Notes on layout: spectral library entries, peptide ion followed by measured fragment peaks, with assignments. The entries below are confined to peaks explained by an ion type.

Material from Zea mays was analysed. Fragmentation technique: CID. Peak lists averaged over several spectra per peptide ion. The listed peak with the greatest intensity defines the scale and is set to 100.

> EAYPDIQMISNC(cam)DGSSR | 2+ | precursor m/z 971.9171
364.143 11 b3
406.198 7 y4
454.224 8 int PDIQ
558.212 8 b5-H2O
576.221 7 b5
585.264 8 int PDIQM
661.310 8 a6
671.293 11 b6-H2O
681.254 12 y6
689.305 24 b6
698.344 7 int PDIQMI
790.334 100 y14++
795.292 13 y7
817.362 14 b7
871.866 27 y15++
882.324 62 y8
930.386 6 b8-H2O
948.403 13 b8
962.907 9 precursor-H2O++
963.397 13 precursor-NH3++
995.407 21 y9
1043.474 7 b9-H2O
1061.485 13 b9
1126.442 18 y10
1254.504 17 y11
1579.663 5 y14
Match probability: 0.99

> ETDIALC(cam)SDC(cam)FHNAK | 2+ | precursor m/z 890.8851
332.186 26 y3
346.123 51 b3
431.205 27 a4
441.195 31 b4-H2O
459.203 44 b4
469.247 34 y4
512.227 40 b5-H2O
530.240 84 b5
625.313 24 b6-H2O
643.321 35 b6
661.773 34 y11++
775.824 33 y13++
776.334 56 y6
803.340 32 b7
881.868 85 precursor-H2O++
978.392 43 y8
1138.429 100 y9
1251.516 50 y10
1322.548 24 y11
Match probability: 0.99